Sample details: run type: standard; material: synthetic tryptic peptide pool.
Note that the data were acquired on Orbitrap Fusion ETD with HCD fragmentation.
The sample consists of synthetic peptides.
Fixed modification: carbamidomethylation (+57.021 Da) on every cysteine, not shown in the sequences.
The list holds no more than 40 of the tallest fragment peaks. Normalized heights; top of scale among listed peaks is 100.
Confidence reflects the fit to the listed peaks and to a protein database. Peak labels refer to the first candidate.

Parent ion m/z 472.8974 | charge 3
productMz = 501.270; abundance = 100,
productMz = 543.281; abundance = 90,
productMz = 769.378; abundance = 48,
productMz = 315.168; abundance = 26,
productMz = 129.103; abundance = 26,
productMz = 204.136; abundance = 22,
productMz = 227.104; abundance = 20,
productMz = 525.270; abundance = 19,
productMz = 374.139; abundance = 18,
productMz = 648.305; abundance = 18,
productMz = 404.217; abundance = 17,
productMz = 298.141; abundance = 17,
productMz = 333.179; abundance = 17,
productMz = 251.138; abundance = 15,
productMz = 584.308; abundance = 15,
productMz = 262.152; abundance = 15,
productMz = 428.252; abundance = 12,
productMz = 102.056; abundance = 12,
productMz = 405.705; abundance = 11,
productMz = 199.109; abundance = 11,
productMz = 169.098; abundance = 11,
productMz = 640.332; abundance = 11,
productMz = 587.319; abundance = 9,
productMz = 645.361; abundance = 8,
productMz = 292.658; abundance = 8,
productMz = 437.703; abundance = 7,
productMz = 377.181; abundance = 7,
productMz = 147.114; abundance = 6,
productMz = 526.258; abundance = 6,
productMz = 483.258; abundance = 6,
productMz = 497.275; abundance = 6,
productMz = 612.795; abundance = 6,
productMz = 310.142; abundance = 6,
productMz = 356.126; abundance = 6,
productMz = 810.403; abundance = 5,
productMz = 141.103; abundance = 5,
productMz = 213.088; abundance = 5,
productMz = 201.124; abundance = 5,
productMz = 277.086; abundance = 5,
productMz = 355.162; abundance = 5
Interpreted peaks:
102.056 Imm-E
129.103 y(1)-H2O
141.103 internal PA-CO
147.114 y(1)
169.098 internal PA
199.109 internal PE-CO
204.136 y(2)
213.088 internal DP
227.104 internal PE
251.138 y(5) 2+
277.086 internal EM(+15.99)
298.141 b(3)-NH3
315.168 b(3)
333.179 y(3)
355.162 internal PAEG
356.126 internal PEM(+15.99)-H2O
374.139 internal PEM(+15.99)
404.217 y(4)
405.705 y(8)-CH4SO 2+
428.252 b(4)
437.703 y(8) 2+
483.258 y(5)-H2O
501.270 y(5)
525.270 b(5)-H2O
526.258 b(5)-NH3
543.281 b(5)
584.308 y(6)-CH4SO
640.332 b(6)
648.305 y(6)
769.378 b(7)
810.403 y(8)-CH4SO
ID: KADLDPEM(+15.99)PAEGK [high]
PTMs: oxidation on M8
Calculated mass: 1415.6602 Da
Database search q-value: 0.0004